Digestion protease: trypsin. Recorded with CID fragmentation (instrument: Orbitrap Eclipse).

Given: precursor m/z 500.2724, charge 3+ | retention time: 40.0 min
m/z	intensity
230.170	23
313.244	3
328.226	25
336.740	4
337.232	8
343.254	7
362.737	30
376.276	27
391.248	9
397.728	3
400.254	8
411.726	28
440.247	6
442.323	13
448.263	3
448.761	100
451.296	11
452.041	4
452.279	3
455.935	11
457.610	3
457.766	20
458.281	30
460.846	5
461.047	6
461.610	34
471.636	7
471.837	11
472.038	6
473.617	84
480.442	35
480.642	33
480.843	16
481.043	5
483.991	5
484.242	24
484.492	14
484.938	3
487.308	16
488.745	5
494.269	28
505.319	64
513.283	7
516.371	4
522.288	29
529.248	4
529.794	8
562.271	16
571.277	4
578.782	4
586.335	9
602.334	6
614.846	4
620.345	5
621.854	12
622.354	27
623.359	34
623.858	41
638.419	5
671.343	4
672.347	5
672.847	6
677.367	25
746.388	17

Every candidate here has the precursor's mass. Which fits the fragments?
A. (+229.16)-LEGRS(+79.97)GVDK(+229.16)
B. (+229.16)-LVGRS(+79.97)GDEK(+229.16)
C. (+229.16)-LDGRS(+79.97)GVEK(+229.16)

Answer: B
b and y ion matches: 4 for A, 11 for B and 6 for C.

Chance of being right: 0.99
Peak annotations: 448.761 b7-H3PO4++, 505.319 y2, 362.737 b5-H3PO4++, 494.269 prec-H2O+++, 411.726 b5++, 376.276 y1, 677.367 y4, 328.226 b4++, 230.170 whole tag, 746.388 y5-H3PO4, 487.308 y2-H2O, 562.271 b8++, 442.323 b2, 391.248 b6-H3PO4++, 529.794 y8-H3PO4++, 343.254 b1, 513.283 b8-H3PO4++, 602.334 y3-H2O, 638.419 b4-NH3, 620.345 y3, 488.745 b7-H2O++, 578.782 y8++, 529.248 y7++